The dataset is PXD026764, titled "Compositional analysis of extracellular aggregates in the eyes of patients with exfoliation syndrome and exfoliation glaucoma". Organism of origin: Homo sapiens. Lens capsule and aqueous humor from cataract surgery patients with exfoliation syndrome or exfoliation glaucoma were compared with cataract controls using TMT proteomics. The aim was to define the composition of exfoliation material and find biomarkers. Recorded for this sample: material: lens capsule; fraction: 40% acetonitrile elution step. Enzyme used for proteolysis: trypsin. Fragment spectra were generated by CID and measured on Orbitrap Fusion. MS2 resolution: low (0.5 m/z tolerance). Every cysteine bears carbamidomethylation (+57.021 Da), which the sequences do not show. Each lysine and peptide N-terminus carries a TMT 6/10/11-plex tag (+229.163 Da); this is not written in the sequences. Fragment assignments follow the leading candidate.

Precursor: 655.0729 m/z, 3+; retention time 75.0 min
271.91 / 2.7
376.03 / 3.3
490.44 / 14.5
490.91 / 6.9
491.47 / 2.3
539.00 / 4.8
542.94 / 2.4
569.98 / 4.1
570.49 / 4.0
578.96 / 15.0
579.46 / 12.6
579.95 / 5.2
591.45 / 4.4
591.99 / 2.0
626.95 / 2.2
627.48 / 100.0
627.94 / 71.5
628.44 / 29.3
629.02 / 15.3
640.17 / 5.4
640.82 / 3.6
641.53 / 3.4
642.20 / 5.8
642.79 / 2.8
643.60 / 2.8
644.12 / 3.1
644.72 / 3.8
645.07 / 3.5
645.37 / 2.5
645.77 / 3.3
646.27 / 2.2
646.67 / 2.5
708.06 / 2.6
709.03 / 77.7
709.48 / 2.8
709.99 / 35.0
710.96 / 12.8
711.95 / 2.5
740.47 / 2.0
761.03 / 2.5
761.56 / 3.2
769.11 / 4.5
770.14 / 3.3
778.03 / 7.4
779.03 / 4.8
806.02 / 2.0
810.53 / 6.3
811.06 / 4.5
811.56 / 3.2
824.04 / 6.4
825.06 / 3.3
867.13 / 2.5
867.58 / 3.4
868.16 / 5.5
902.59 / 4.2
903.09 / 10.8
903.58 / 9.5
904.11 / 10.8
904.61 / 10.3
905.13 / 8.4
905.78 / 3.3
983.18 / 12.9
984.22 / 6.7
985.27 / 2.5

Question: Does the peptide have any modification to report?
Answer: No, none.

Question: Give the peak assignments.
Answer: 376.03 (y1); 539.00 (y2); 709.03 (y4); 824.04 (y5); 490.44 (y6(2+)); 542.94 (b3); 769.11 (b5); 868.16 (b6); 983.18 (b7); 627.48 (b9(2+)); 825.06 (y5 iso1); 984.22 (b7 iso1)

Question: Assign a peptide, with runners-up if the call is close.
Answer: LVTLLVDRDGLYK - 0.98

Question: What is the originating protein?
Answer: UPF0450 protein C17orf58 (C17orf58, Q2M2W7), residues 230 to 242.

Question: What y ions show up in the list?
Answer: y1, y2, y4, y5 and y6.

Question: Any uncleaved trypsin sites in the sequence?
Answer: Cleavage did not occur after R8; the total is 1.

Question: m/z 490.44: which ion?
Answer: Identity of m/z 490.44: y6(2+) - the last 6 residues (RDGLYK), charge 2+.